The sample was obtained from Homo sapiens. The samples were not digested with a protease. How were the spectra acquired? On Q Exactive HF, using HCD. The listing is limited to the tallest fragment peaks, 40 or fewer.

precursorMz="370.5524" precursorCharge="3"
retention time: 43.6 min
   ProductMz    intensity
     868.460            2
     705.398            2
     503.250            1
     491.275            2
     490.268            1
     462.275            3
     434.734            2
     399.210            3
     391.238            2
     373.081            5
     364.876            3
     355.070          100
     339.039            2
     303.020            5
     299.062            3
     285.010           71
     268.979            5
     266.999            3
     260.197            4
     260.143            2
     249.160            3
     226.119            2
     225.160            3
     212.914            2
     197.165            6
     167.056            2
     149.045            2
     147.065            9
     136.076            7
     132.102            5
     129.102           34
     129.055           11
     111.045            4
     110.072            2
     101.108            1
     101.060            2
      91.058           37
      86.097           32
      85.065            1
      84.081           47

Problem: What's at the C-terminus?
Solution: L/I = leucine or isoleucine.

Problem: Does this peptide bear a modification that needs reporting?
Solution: No, nothing to report.

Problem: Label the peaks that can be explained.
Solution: 84.081 -> imm(K-NH3) | 86.097 -> imm(L/I) | 101.108 -> a1 | 132.102 -> y1 | 136.076 -> imm(Y) | 225.160 -> b2-NH3 | 260.197 -> y2 | 364.876 -> precursor-NH3^3 | 391.238 -> y3 | 434.734 -> y7^2 | 462.275 -> y4 | 491.275 -> y8^2 | 503.250 -> b4-NH3 | 705.398 -> y6 | 868.460 -> y7

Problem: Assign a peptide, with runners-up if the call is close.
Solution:
  KIYDKAMKL (confidence 99%)

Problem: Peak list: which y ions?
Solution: y1, y2, y3, y4, y6, y7 and y8.

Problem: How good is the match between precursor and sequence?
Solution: The calculated m/z is 370.5511, so the error is +3.5 ppm.